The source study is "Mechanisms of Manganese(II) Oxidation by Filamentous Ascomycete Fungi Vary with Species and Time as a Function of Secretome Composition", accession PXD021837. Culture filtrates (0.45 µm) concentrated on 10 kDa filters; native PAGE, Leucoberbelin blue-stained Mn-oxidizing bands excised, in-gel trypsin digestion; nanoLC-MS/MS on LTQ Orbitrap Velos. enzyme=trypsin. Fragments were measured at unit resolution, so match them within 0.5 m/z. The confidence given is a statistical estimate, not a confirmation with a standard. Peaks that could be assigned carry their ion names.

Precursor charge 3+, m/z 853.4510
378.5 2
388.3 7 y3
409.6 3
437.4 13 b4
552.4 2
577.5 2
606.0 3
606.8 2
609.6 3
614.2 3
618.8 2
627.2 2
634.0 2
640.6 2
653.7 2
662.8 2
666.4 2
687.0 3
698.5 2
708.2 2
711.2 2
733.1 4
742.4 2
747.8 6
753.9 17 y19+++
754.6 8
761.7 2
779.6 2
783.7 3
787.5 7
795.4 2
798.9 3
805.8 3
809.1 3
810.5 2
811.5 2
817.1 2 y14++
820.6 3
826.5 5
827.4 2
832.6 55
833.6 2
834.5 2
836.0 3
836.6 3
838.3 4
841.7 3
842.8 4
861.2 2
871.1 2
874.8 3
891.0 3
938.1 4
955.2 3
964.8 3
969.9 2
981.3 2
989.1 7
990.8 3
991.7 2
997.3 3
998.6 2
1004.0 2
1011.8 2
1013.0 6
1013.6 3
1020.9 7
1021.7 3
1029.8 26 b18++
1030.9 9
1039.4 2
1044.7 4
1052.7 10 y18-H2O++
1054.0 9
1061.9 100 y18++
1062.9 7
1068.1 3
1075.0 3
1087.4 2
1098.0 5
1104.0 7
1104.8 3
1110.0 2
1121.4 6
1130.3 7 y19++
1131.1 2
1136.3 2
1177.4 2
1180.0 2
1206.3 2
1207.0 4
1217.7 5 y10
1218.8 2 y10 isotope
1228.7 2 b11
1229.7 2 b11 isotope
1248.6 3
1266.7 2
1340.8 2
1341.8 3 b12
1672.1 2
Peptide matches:
- SIVHPS[Formyl]YNSNTLNNDIM[Oxidation]LIKLK	uncertain, 55%
- SIVHPSYNSNT[Formyl]LNNDIM[Oxidation]LIKLK	outside chance, 20%
- SIVHPSYNS[Formyl]NTLNNDIM[Oxidation]LIKLK	outside chance, 10%
- none of these	outside chance, 15%
Source protein: Serine protease 1 (PRSS1, P00760)
Precursor neutral mass: 2557.331 Da